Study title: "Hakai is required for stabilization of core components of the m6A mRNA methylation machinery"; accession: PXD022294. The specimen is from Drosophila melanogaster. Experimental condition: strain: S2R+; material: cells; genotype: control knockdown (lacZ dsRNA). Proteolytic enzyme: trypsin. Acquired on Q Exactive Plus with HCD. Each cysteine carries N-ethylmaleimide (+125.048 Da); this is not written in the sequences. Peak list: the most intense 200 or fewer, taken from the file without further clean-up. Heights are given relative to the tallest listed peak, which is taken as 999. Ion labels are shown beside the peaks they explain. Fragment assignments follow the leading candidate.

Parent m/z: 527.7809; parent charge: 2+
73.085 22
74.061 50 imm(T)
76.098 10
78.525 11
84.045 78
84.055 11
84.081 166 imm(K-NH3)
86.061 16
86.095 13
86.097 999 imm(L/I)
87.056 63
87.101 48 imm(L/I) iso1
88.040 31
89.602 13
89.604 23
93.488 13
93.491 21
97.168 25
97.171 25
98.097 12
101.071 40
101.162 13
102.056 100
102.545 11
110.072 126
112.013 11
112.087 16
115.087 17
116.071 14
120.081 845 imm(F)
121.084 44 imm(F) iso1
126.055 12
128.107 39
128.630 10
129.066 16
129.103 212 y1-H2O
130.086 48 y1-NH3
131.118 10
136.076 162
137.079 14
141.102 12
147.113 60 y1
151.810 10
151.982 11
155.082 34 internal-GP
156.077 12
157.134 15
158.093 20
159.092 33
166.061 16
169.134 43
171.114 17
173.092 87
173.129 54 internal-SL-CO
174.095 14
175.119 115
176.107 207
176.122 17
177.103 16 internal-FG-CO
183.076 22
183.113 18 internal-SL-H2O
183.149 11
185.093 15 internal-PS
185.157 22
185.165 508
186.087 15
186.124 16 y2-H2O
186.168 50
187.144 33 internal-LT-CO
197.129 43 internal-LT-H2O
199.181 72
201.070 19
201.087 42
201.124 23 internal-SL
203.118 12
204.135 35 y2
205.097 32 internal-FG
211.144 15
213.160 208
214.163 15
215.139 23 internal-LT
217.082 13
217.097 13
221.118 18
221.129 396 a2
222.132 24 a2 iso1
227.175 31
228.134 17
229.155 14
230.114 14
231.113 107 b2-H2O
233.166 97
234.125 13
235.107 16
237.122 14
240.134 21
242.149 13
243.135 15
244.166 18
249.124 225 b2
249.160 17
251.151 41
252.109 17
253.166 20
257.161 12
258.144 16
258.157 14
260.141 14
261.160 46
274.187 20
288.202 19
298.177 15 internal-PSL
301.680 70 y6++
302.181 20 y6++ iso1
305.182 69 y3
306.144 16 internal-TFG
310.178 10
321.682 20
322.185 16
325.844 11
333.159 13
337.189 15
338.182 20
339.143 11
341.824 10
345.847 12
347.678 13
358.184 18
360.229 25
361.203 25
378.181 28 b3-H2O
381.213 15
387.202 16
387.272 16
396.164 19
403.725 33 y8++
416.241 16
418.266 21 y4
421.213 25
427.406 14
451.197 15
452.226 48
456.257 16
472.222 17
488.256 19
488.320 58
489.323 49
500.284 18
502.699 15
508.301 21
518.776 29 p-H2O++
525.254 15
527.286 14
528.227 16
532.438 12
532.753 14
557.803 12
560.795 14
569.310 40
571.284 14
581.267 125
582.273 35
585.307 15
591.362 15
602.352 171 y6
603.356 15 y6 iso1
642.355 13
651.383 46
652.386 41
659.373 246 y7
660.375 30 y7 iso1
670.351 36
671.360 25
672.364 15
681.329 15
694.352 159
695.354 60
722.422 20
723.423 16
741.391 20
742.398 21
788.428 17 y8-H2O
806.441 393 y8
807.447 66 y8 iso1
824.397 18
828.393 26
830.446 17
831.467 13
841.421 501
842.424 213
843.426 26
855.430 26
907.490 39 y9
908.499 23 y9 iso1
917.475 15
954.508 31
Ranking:
  FTFGPSLTGK, very high
Modified residues: none
Elemental formula: C50H75N11O14
Cleavages seen: 8 of 9
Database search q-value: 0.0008
Protein: Isoform B of DENN domain-containing protein Crag (Crag, Q9W3D3-2)
Position in protein: 1176-1185
Organism: Drosophila melanogaster
Precursor neutral mass: 1053.547 Da